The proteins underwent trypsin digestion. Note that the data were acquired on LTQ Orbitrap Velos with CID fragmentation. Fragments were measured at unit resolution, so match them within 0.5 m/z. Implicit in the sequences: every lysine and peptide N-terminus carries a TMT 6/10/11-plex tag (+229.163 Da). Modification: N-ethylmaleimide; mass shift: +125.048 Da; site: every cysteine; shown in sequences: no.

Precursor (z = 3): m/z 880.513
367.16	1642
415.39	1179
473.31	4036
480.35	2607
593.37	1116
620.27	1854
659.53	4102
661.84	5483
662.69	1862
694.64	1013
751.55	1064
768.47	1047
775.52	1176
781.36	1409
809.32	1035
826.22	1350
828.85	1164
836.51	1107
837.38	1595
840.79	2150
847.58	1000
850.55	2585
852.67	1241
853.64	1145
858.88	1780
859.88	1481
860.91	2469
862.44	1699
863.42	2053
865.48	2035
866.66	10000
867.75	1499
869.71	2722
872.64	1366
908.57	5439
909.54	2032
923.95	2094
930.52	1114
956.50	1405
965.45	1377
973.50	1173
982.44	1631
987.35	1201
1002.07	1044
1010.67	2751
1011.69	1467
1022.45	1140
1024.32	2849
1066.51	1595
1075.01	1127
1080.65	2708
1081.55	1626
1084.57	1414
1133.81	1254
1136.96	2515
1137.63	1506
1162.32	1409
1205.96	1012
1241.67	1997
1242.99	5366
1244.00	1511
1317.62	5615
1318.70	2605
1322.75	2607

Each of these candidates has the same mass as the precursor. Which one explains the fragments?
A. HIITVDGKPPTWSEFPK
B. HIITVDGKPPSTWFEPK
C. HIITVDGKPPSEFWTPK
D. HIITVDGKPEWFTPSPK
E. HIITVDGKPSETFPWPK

A, HIITVDGKPPTWSEFPK. Matched b and y ions: 23 for A, 19 for B, 18 for C, 19 for D and 19 for E.

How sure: 99%
Fragment ions:
m/z 367.16: b1+
m/z 473.31: y2+
m/z 480.35: b2+
m/z 593.37: b3+
m/z 620.27: y3+
m/z 659.53: y9++
m/z 661.84: b8++
m/z 775.52: b5-H2O+
m/z 809.32: b11++
m/z 836.51: y5+
m/z 866.66: y11++
m/z 908.57: b6+
m/z 909.54: b6+ iso1
m/z 923.95: y12++
m/z 965.45: b7+
m/z 973.50: y13++
m/z 1010.67: b14++
m/z 1022.45: y6+
m/z 1024.32: y14++
m/z 1080.65: y15++
m/z 1317.62: y9+
m/z 1318.70: y9+ iso1
m/z 1322.75: b8+